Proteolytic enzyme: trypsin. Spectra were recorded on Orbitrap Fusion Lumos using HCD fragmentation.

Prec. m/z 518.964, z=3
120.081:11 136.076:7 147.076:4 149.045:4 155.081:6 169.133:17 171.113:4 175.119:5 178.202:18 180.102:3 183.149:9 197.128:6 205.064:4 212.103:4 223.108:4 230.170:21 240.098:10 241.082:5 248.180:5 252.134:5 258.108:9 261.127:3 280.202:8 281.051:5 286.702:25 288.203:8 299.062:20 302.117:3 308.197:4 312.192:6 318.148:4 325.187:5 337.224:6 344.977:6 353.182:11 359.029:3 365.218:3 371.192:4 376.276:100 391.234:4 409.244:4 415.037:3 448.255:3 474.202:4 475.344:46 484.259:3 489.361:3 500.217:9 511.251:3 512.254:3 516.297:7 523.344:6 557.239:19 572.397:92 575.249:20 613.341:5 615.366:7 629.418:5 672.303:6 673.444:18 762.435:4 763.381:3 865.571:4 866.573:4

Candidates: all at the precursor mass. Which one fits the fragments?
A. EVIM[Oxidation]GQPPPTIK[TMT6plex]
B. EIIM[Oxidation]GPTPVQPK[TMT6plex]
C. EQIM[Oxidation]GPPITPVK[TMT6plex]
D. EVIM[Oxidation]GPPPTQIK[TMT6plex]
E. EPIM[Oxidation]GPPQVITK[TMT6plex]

Best fit: C

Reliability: 99%
Peak labels: y1 = 376.276, y3 = 572.397, y2 = 475.344, y3(2+) = 286.702, intact tag = 230.170, b5 = 575.249, b5-18 = 557.239, y4 = 673.444, internal PV-28 = 169.133, b3-18 = 353.182, b2-18 = 240.098, b4-18 = 500.217, b2 = 258.108, b6 = 672.303, internal PV = 197.128, internal PIT = 312.192, y4(2+) = 337.224, internal GP = 155.081, b2-17 = 241.082, internal GPP = 252.134, internal PPIT = 409.244, y6-18 M+1 = 866.573, internal PPI = 308.197, y6-18 = 865.571, b3 = 371.192, internal IM[Oxidation]G = 318.148, internal M[Oxidation]G = 205.064, internal GPPI = 365.218, internal IM[Oxidation] = 261.127, internal M[Oxidation]GP = 302.117, b5-64 = 511.251